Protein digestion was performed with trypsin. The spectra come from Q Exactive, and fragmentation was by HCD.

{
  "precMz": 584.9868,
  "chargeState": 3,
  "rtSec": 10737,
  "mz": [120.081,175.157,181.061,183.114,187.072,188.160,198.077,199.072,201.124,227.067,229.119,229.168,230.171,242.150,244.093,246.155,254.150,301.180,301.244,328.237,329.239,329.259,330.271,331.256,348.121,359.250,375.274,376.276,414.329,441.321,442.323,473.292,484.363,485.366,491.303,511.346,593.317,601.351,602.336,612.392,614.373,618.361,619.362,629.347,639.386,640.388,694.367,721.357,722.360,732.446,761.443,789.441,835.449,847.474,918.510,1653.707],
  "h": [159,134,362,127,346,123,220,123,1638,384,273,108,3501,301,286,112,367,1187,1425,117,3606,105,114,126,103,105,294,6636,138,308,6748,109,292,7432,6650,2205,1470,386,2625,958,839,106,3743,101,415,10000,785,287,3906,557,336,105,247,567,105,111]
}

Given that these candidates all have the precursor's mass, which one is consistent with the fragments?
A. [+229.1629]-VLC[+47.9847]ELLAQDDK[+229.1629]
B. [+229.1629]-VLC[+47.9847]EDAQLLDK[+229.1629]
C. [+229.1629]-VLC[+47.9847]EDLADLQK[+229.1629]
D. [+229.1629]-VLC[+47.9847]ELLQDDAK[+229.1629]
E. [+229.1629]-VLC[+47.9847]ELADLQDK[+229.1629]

Candidate E.

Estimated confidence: high
Assigned peaks: 376.276 y1, 491.303 y2, 246.155 y2(2+), 619.362 y3, 732.446 y4, 847.474 y5, 918.510 y6, 329.239 b1, 442.323 b2, 593.317 b3, 722.360 b4, 835.449 b5, 359.250 y1-17, 473.292 y2-18, 601.351 y3-18, 602.336 y3-17, 301.180 y3-18(2+), 301.244 a1, 414.329 a2, 694.367 a4, 187.072 internal AD, 201.124 internal DL-28, 229.119 internal DL, 242.150 internal LQ, 244.093 internal QD, 230.171 intact tag